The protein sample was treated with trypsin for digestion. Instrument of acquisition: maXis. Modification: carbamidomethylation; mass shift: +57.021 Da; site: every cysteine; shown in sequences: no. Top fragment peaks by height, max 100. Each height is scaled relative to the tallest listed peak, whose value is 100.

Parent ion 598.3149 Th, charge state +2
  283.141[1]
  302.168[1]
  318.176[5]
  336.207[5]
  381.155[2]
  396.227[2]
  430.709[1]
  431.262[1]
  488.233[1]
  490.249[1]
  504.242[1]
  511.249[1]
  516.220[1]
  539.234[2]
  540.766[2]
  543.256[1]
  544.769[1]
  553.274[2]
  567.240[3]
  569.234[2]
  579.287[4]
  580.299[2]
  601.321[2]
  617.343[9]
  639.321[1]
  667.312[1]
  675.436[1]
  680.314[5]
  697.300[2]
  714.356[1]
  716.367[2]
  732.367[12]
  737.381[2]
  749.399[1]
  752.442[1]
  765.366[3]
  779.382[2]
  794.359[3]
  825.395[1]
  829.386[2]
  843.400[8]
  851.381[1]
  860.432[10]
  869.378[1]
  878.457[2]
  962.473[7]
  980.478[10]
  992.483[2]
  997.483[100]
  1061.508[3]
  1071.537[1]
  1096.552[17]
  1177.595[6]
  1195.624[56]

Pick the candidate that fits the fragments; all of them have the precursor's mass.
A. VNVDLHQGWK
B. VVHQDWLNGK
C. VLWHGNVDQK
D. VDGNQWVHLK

Candidate B: VVHQDWLNGK. Number of matched b and y ions: 1 for A, 13 for B, 1 for C and 1 for D.

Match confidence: 0.99
Peak annotations: 318.176 (y3+); 336.207 (b3+); 430.709 (y7++); 431.262 (y4+); 488.233 (b8-NH3++); 490.249 (y8-H2O++); 543.256 (int. QDWL); 579.287 (b5+); 617.343 (y5+); 714.356 (y6-H2O+); 732.367 (y6+); 765.366 (b6+); 843.400 (y7-NH3+); 860.432 (y7+); 878.457 (b7+); 992.483 (b8+); 997.483 (y8+); 1096.552 (y9+); 1195.624 (parent+)